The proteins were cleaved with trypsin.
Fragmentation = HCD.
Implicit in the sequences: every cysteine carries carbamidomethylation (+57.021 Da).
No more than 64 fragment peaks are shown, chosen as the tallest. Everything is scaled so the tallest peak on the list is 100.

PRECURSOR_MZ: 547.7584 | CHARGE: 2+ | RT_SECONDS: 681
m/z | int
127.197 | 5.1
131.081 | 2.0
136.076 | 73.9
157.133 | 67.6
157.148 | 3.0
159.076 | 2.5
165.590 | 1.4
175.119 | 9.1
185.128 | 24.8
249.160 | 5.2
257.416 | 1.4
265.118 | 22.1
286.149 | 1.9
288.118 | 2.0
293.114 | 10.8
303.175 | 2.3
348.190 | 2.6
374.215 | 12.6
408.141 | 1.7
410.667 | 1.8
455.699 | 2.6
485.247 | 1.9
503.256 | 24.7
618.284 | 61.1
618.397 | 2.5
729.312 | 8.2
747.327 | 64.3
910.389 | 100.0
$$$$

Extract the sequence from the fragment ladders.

The precursor m/z of 547.7584 at charge 2+ translates to a neutral mass of 1093.502 Da.

y ions read from the C-terminal end; the starting point is water plus a proton (19.018):
y1 175.119: +156.101 = R
y2 303.175: +128.056 = Q
y3 374.215: +71.040 = A
y4 503.256: +129.041 = E
y5 618.284: +115.028 = D
y6 747.327: +129.043 = E
y7 910.389: +163.062 = Y
Last y ion to MH+: 184.12 = possibly A + L/I (order not shown)

The b ions, taken from the N-terminus, build up from a proton (1.007):
b2 185.128: +184.121 = possibly A + L/I (order not shown)
b3 348.190: +163.062 = Y

That gives [184.121]YEDEAQR; these steps do not settle the rest.

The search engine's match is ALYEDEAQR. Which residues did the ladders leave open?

184.121 = AL (calculated 184.121)
The peptide's calculated mass is 1093.504 Da.

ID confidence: near certain, 99%
Fragment assignments: 175.119 -> y1 | 303.175 -> y2 | 374.215 -> y3 | 503.256 -> y4 | 618.284 -> y5 | 747.327 -> y6 | 910.389 -> y7 | 455.699 -> y7++ | 185.128 -> b2 | 348.190 -> b3 | 286.149 -> y2-NH3 | 485.247 -> y4-H2O | 729.312 -> y6-H2O | 157.133 -> a2 | 265.118 -> internal YE-CO | 293.114 -> internal YE | 408.141 -> internal YED | 136.076 -> imm(Y)